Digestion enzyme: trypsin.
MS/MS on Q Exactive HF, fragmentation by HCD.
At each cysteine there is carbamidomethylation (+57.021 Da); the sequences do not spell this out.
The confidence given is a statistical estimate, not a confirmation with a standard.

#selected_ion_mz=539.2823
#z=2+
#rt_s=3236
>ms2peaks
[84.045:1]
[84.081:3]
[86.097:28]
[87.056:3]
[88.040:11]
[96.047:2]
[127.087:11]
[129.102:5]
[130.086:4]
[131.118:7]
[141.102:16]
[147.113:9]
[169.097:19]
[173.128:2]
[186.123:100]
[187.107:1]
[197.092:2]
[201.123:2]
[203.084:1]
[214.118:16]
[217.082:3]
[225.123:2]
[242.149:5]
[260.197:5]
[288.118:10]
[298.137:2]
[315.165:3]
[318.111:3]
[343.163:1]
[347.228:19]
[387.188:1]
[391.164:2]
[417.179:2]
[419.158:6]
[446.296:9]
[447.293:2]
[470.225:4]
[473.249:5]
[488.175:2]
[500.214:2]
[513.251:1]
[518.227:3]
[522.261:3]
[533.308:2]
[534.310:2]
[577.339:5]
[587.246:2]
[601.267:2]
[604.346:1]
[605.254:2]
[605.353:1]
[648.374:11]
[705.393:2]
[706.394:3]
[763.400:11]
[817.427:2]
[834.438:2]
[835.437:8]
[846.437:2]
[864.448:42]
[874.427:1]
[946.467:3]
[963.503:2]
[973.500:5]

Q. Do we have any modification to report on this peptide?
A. No modifications to list.

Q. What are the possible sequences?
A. NVTDAMVSLK
Match probability: 99%
Alternatives: none close

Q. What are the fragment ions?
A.
y1	147.113
y2	260.197
y3	347.228
y4	446.296
y5	577.339
y6	648.374
y7	763.400
y8	864.448
b2	214.118
b3	315.165
y1-H2O	129.102
y1-NH3	130.086
y8-H2O	846.437
b2-NH3	197.092
b3-NH3	298.137
a1	87.056
a2	186.123
internal VS-H2O	169.097
internal VT-CO	173.128
internal VS	187.107
internal VT	201.123
internal AM	203.084
internal TD	217.082
internal TDA	288.118
internal DAM	318.111
internal VTDA	387.188
internal DAMV	417.179
internal TDAM	419.158
immonium K-NH3	84.081
immonium L/I	86.097
immonium D	88.040
Looks chimeric with: IQETASWLK (2+), giving b2 242.149, y4 533.308, y5 604.346, y6 705.393, y7 834.438